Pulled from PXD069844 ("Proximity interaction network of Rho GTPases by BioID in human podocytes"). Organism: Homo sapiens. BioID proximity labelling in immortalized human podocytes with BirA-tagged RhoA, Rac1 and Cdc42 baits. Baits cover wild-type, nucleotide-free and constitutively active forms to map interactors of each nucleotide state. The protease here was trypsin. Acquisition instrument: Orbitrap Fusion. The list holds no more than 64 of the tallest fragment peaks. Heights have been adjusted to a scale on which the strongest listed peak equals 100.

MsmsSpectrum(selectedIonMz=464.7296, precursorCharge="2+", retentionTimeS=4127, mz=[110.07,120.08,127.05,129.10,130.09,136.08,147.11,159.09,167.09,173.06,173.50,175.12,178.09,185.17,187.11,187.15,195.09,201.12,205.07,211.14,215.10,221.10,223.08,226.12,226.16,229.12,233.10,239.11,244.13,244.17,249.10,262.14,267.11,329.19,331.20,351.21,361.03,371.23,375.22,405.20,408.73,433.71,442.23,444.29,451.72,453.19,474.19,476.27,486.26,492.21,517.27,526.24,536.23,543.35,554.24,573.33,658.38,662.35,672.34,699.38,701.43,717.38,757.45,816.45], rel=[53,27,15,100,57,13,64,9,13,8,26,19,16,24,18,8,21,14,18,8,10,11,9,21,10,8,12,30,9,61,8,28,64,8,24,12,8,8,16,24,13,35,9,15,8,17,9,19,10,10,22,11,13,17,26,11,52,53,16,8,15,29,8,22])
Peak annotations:
| m/z | ion |
|---|---|
| 147.11 | y1 +K |
| 262.14 | y2 +D |
| 375.22 | y3 +L |
| 476.27 | y4 +T |
| 662.35 | y5 +W |
| 267.11 | b2 +(+27.99)-TH |
| 453.19 | b3 +W |
| 554.24 | b4 +T |
| 129.10 | y1-H2O |
| 130.09 | y1-NH3 |
| 249.10 | b2-H2O |
| 536.23 | b4-H2O |
| 239.11 | a2 |
| 110.07 | H immonium |
| 159.09 | W immonium |
Best hit: (+27.99)-THWTLDK
Posterior probability: 85%
Other candidates: something else (prob. 15%)
Formula: C42H61N11O13
Precursor error: -0.4 ppm
Matched intensity: 41%
Backbone bonds with an ion: 5 of 6
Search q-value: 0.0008
Precursor neutral mass: 927.445 Da
Order taken from the database: T1-H2